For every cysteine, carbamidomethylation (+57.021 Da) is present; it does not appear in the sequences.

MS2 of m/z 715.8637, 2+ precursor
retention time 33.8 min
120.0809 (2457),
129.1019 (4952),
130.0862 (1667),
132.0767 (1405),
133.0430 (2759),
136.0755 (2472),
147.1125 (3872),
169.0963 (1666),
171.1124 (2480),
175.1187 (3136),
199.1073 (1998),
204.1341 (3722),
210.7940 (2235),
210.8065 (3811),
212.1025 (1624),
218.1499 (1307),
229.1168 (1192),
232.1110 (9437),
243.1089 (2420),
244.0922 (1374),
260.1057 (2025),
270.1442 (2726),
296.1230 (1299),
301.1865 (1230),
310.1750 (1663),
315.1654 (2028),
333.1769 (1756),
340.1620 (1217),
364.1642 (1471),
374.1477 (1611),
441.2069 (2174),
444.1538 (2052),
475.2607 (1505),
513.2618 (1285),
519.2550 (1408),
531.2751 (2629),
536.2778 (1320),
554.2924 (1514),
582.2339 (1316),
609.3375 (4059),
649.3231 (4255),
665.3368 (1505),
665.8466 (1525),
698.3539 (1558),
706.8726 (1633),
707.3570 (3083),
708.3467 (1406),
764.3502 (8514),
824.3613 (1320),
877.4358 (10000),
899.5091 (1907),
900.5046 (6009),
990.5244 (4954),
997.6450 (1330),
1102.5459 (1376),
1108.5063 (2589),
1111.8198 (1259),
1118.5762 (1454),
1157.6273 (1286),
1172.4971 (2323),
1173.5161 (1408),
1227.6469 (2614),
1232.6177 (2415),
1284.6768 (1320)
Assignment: TPNQLLDSSSVNR
Assignment confidence: 0.99
Other candidates: n/a
Molecular formula: C58H99N19O23
Monoisotopic mass: 1429.7161 Da
Error: -2.3 ppm
Explained intensity: 33%
Precursor neutral mass: 1429.713 Da
Matched peaks: 175.1187 y1, 475.2607 y4, 649.3231 y6, 764.3502 y7, 877.4358 y8, 990.5244 y9, 1118.5762 y10, 1232.6177 y11, 665.3368 y12++, 199.1073 b2, 441.2069 b4, 554.2924 b5, 296.1230 b3-NH3, 536.2778 b5-H2O, 171.1124 a2, 707.3570 precursor-NH3++, 340.1620 int. PNQ
Likely interfering peptide: LSNRPAFLPTEGK, 2+, precursor 715.39. Ions: 147.1125 y1, 204.1341 y2, 315.1654 b3, 333.1769 y3, 531.2751 y5, 899.5091 b8

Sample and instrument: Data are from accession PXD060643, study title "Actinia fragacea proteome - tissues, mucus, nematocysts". This sample is of Actinia fragacea origin. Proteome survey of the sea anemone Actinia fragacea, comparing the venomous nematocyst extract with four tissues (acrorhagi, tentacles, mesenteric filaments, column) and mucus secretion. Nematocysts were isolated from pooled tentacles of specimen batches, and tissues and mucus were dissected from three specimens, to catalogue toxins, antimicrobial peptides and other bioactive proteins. Recorded for this sample: material: nematocysts; extract: SDT buffer protein extract, trypsin digest. Digestion was done with trypsin. These spectra were measured on Q Exactive HF.